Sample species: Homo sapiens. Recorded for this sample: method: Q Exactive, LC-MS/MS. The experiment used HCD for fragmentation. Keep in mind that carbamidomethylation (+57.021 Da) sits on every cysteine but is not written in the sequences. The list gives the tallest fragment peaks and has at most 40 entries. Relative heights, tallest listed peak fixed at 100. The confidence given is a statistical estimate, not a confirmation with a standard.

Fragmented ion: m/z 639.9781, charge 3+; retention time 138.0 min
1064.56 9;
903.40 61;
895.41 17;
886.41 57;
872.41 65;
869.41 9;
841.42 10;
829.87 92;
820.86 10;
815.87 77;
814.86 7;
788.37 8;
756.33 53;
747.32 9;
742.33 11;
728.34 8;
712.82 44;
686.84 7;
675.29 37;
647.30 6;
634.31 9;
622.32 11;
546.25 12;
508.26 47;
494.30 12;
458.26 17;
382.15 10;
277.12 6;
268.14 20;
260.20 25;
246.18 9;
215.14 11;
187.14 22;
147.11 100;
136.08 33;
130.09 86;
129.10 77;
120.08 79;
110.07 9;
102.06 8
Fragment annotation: 147.11 y(1) | 260.20 y(2) | 494.30 y(4) | 508.26 y(8)^2 | 622.32 y(10)^2 | 686.84 y(11)^2 | 268.14 b(2) | 546.25 b(4) | 675.29 b(5) | 788.37 b(6) | 903.40 b(7) | 712.82 b(11)^2 | 756.33 b(12)^2 | 829.87 b(13)^2 | 886.41 b(14)^2 | 129.10 y(1)-H2O | 130.09 y(1)-NH3 | 382.15 b(3)-NH3 | 747.32 b(12)-H2O^2 | 820.86 b(13)-H2O^2 | 647.30 a(5) | 634.31 p-NH3^3 | 277.12 internal FE | 102.06 immonium E | 120.08 immonium F | 136.08 immonium Y
Suggested sequence: (-17.03)-QRMFEIDYSRDSFLK (very high, 99%)
Theoretical neutral mass: 1916.9091 Da; Precursor mass error: +1.8 ppm; Share of listed intensity explained: 77%; Cleavages seen: 9 of 14; Protein: Beta-galactosidase (GLB1, P16278); Neutral mass: 1916.912 Da